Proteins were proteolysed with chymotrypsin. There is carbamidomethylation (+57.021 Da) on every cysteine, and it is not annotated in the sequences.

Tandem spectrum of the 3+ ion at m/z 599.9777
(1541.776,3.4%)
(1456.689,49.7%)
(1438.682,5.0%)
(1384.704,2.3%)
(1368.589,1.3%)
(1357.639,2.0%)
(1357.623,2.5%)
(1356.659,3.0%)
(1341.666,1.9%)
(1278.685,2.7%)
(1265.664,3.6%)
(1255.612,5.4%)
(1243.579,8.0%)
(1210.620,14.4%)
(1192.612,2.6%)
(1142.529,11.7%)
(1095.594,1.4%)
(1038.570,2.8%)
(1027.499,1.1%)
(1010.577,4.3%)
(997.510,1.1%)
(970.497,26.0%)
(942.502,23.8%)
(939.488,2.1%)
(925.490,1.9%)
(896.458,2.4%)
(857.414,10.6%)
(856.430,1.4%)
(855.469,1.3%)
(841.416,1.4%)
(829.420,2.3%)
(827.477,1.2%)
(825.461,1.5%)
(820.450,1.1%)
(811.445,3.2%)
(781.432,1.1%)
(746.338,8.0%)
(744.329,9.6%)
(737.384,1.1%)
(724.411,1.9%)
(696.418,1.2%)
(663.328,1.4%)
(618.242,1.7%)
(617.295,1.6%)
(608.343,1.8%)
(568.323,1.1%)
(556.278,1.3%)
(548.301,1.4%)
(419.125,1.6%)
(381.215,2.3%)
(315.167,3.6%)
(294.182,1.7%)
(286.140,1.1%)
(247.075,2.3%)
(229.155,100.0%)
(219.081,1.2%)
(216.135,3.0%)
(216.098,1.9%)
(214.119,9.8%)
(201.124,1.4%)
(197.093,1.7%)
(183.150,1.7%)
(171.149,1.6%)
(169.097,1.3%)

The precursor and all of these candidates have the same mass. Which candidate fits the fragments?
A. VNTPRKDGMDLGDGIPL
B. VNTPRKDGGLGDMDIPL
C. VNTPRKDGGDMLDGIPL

VNTPRKDGGLGDMDIPL, labeled B.

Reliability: 99%
Fragment matches: 197.093 [b2-NH3+], 214.119 [b2+], 216.098 [int NT], 219.081 [int DM-CO], 229.155 [y2+], 247.075 [int DM], 286.140 [int LGD], 315.167 [b3+], 419.125 [int GDMD], 548.301 [b11++], 568.323 [b5+], 696.418 [b6+], 811.445 [b7+], 841.416 [y16-NH3++], 925.490 [b9+], 1010.577 [a10+], 1038.570 [b10+], 1095.594 [b11+], 1192.612 [b12-H2O+], 1210.620 [b12+], 1341.666 [b13+], 1438.682 [b14-H2O+], 1456.689 [b14+]